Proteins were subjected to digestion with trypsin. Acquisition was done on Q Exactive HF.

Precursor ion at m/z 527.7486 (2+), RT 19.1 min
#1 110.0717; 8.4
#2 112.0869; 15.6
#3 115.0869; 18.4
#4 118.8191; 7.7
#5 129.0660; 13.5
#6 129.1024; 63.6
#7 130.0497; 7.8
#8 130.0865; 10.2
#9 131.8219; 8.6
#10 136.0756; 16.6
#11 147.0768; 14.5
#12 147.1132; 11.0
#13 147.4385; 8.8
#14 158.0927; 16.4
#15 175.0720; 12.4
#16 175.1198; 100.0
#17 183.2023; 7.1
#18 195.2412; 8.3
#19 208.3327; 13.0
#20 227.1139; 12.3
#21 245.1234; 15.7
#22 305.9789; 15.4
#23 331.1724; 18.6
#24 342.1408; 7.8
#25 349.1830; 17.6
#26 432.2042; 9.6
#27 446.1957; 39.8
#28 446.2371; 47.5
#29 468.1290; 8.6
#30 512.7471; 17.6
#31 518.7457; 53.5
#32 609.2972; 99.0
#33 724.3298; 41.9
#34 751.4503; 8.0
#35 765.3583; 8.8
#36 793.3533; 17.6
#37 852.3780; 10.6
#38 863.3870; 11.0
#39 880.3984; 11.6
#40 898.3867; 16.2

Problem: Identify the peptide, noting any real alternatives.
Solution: {"SSRDYPSSR": "firm, 99%"}

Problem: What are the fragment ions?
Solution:
y1+	175.1198
y3+	349.1830
y4+	446.2371
y5+	609.2972
y6+	724.3298
b2+	175.0720
b3+	331.1724
b4+	446.1957
b7+	793.3533
y1-NH3+	158.0927
y2-NH3+	245.1234
y7-NH3+	863.3870
y7-NH3++	432.2042
a2+	147.0768
a7+	765.3583
precursor-H2O++	518.7457
immonium R-NH3	112.0869
immonium Y	136.0756

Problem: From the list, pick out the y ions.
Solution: y1, y3, y4, y5 and y6.

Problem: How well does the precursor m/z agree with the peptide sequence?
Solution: The error is -1.2 ppm relative to the theoretical m/z of 527.7492.

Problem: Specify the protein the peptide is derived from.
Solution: RNA-binding motif protein, X chromosome (RBMX, P38159), residues 221 to 229; it is shared, with other genes numbering 1.

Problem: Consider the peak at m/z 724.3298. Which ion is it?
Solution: Ion y6+ is the peak at m/z 724.3298: the last 6 residues (DYPSSR), charge 1+.